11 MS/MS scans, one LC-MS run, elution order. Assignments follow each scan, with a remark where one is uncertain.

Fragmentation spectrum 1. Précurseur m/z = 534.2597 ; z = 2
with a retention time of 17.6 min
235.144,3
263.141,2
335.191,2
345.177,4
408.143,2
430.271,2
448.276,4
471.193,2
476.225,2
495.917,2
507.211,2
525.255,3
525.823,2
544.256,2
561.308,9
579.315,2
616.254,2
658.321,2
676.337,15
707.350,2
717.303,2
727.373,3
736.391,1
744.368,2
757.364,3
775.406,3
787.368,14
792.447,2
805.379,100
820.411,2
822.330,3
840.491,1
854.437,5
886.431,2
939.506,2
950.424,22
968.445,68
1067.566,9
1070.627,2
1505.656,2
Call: unassigned

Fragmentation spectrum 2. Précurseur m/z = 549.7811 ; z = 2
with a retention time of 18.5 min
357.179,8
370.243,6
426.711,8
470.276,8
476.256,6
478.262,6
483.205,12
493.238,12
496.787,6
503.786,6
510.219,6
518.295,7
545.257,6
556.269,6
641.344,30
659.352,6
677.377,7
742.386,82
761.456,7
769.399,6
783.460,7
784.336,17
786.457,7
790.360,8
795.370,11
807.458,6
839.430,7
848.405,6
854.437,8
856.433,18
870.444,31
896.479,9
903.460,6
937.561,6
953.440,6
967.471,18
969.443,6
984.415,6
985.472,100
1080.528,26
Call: LN[Deamidated]QTSM[Oxidation]FIK
Probability correct: 0.99
Calculated mass: 1097.5427 Da | Precursor mass error: +4.5 ppm | Cleavages seen: 5 of 8 | Order not shown by the fragments: M6-K9
Fragment ions: y5 at 641.34, y6 at 742.39, y7 at 870.44, y8 at 985.47, y8++ at 493.24, b3 at 357.18, b5 at 545.26, y8-H2O at 967.47

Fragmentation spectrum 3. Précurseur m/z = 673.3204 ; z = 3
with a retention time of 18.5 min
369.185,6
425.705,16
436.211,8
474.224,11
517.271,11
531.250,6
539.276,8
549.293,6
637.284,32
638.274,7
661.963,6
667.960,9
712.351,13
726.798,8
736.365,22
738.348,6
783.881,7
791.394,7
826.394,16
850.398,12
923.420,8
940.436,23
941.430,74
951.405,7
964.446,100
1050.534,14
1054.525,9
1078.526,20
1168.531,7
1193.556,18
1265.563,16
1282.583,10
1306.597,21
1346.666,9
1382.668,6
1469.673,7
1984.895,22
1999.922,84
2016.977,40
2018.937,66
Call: HHQAYVNNIN[Deamidated]NYISSDK
Probability correct: 0.85
Other contenders: HHQAYVNNINN[Deamidated]YISSDK, probability 0.10
Positional isomers that this scan does not fully resolve.
Calculated mass: 2016.9290 Da | Precursor mass error: +5.2 ppm | Cleavages seen: 10 of 16 | Taxon: Phytophthora nicotianae | Order not shown by the fragments: H1-A4, S14-K17
Fragment ions (first sequence): y4 at 436.21, y5 at 549.29, y6 at 712.35, y7 at 826.39, y8 at 941.43, y9 at 1054.53, y10 at 1168.53, y11 at 1282.58, b4 at 474.22, b5 at 637.28, b6 at 736.37, b7 at 850.40, b7++ at 425.71, b8 at 964.45, b9++ at 539.28, b11 at 1306.60, b12 at 1469.67, y8-H2O at 923.42, y11-NH3 at 1265.56

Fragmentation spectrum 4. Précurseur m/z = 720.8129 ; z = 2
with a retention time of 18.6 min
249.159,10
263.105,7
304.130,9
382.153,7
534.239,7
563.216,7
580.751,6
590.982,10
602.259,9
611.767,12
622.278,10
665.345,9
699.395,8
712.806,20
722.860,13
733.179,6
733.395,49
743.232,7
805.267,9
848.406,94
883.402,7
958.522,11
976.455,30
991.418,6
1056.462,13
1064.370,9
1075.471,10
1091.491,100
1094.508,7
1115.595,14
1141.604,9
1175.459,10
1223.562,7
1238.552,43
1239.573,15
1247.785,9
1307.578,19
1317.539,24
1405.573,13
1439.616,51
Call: DSFN[Deamidated]QDDDAALTK
Probability correct: 0.80
Other contenders: another sequence or form, probability 0.20
Fragment ions: y8 at 848.41, y9 at 976.46, y10 at 1091.49, y11 at 1238.55, y12-H2O at 1307.58, b7-H2O at 805.27, b11-H2O at 1175.46, int. FN[Deamidated] at 263.11

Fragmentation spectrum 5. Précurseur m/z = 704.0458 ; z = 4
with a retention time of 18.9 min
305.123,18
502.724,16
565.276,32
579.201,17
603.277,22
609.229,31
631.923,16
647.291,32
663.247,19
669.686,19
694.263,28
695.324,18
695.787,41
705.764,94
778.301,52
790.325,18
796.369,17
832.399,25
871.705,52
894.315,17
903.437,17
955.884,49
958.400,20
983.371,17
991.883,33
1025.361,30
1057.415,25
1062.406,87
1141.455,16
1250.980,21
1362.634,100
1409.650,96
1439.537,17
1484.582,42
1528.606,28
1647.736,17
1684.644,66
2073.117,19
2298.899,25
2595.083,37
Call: AEETEETEETVTPAEPEAETSAEPAK + a calcium ion in place of two protons (+37.947 Da) (site open)
Probability correct: 0.30
Other contenders: another sequence or form, probability 0.70
Fragment ions: y8 at 832.40, y9 at 903.44, y11++ at 565.28, b7 at 790.33, b13 at 1484.58, b15 at 1684.64, b21 at 2298.90, y14-NH3 at 1409.65, y24-H2O at 2595.08

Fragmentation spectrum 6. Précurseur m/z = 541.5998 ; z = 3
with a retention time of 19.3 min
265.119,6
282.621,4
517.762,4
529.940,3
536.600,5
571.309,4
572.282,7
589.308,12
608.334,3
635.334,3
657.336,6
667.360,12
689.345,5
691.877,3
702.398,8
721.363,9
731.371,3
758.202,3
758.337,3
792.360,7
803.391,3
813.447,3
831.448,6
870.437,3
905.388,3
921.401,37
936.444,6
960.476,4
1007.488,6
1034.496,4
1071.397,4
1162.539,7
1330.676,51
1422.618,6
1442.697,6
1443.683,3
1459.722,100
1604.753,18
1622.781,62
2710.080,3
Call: YEDRVEQ[Deamidated]LQWQK
Probability correct: 0.99
Calculated mass: 1621.7736 Da | Precursor mass error: +2.4 ppm | Cleavages seen: 9 of 11 | Order not shown by the fragments: W10-K12
Fragment ions: y4 at 589.31, y5 at 702.40, y6 at 831.45, y7 at 960.48, y9++ at 608.33, y10 at 1330.68, y11 at 1459.72, b4++ at 282.62, b6 at 792.36, b7 at 921.40, b8 at 1034.50, b9 at 1162.54, y4-NH3 at 572.28, y10-NH3++ at 657.34, y11-NH3 at 1442.70, y11-H2O++ at 721.36, a2 at 265.12, precursor at 1622.78

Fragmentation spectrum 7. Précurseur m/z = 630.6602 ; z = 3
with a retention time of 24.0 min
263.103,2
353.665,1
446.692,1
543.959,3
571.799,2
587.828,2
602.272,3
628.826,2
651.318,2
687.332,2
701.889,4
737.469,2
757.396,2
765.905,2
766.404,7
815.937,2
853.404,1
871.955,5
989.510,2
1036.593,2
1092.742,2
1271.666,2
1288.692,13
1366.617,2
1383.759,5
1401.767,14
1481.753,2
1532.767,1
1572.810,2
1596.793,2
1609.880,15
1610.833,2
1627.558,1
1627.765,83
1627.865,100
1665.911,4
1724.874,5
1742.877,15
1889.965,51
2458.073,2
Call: FDPEIN[Deamidated]HGGNAGLHLAVK
Probability correct: 0.70
Other contenders: FDPEINHGGN[Deamidated]AGLHLAVK, probability 0.05; another sequence or form, probability 0.25
Positional isomers that this scan does not fully resolve.
Fragment ions (first sequence): y7 at 737.47, y11 at 1036.59, y13 at 1288.69, y14 at 1401.77, y15++ at 765.91, y16 at 1627.87, y17 at 1742.88, y17++ at 871.96, b2 at 263.10, b5 at 602.27, y13-NH3 at 1271.67, y15-NH3++ at 757.40, y16-NH3 at 1610.83, y17-H2O at 1724.87, b16-NH3 at 1627.77, precursor at 1889.97

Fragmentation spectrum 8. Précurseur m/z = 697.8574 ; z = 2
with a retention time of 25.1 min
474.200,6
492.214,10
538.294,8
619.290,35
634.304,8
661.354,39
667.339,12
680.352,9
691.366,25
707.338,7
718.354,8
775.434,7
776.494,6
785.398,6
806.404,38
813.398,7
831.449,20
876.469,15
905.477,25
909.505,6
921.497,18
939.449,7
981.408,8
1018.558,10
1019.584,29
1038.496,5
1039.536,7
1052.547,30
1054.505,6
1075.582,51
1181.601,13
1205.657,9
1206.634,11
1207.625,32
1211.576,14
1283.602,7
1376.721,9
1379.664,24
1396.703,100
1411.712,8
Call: STMGPFIASQ[Deamidated]QVK
Probability correct: 0.45
Other contenders: STMGPFIASQQ[Deamidated]VK, probability 0.40; another sequence or form, probability 0.15
Positional isomers that this scan does not fully resolve.
Taxon: Phytophthora nicotianae
Fragment ions (first sequence): y6 at 661.35, y8 at 921.50, y9 at 1018.56, y10 at 1075.58, y10++ at 538.29, b5 at 474.20

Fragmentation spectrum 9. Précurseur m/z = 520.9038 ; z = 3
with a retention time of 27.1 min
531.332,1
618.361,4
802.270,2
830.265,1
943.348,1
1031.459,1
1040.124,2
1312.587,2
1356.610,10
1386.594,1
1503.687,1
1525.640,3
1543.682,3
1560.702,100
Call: GFGTDENALSSAVVR + a calcium ion in place of two protons (+37.947 Da) (site open)
Probability correct: 0.40
Other contenders: another sequence or form, probability 0.60
Fragment ions: y5 at 531.33, y6 at 618.36, y13 at 1356.61, y14 at 1503.69, b8 at 830.27, b9 at 943.35, b14 at 1386.59, a8 at 802.27, precursor at 1560.70

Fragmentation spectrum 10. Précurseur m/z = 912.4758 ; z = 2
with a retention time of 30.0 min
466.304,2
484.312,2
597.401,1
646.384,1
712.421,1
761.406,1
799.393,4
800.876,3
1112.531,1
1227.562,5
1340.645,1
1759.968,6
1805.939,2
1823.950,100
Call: LLSVAIN[Deamidated]GM[Oxidation]FDKEELK
Probability correct: 0.90
Calculated mass: 1822.9387 Da | Precursor mass error: -0.9 ppm | Cleavages seen: 6 of 15 | Taxon: Phytophthora nicotianae | Order not shown by the fragments: S3-A5, G8-F10, K12-K16
Fragment ions: y5 at 646.38, y6 at 761.41, y9 at 1112.53, y10 at 1227.56, y11 at 1340.65, y14++ at 799.39, b5 at 484.31, b6 at 597.40, b7 at 712.42, b5-H2O at 466.30, precursor at 1823.95

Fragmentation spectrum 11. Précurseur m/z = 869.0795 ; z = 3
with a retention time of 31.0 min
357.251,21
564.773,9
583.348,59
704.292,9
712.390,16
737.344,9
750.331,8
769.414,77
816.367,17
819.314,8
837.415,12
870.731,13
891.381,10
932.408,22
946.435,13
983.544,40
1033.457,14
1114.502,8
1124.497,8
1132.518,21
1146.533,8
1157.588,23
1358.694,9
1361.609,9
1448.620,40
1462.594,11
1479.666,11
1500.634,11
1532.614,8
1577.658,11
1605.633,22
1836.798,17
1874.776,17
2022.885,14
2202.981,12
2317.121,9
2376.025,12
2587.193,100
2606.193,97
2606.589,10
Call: VLEC[Carbamidomethyl]SDDLTVDNSC[Propionamide]LTGEPEPLK
Probability correct: 0.90
Calculated mass: 2604.1935 Da | Precursor mass error: +8.9 ppm | Cleavages seen: 12 of 22 | Order not shown by the fragments: V1-D6, D11-N12, L15-T16, P19-E20, P21-K23
Fragment ions: y3 at 357.25, y5 at 583.35, y6 at 712.39, y7 at 769.41, y9 at 983.54, y10 at 1157.59, y13++ at 737.34, y15++ at 837.42, b6 at 704.29, b7 at 819.31, b8 at 932.41, b9 at 1033.46, b10 at 1132.52, b12 at 1361.61, b13 at 1448.62, b16 at 1836.80, b18 at 2022.89, y21-NH3 at 2376.03, b10-H2O at 1114.50, b14-NH3 at 1605.63

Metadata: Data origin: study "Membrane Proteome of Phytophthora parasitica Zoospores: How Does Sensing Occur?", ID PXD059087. The sample originates from Phytophthora nicotianae. The study asks which membrane proteins of Phytophthora parasitica zoospores could mediate environmental sensing, and whether they are polarized between flagella and cell body. Flagella and cell bodies were separated by vortexing, enriched for membrane proteins, gel-fractionated into bands and analysed by label-free LC-MS/MS in four biological replicates per fraction. Experimental condition: material: zoospore flagella membrane fraction; time: zoospore stage; medium: V8 liquid medium, then 2% water agar for 7 days, zoospores released in water; extract: membrane-enriched (Mem-PER), SDS-PAGE gel band in-gel tryptic digest. The digest was prepared with trypsin. MS instrument: timsTOF Pro.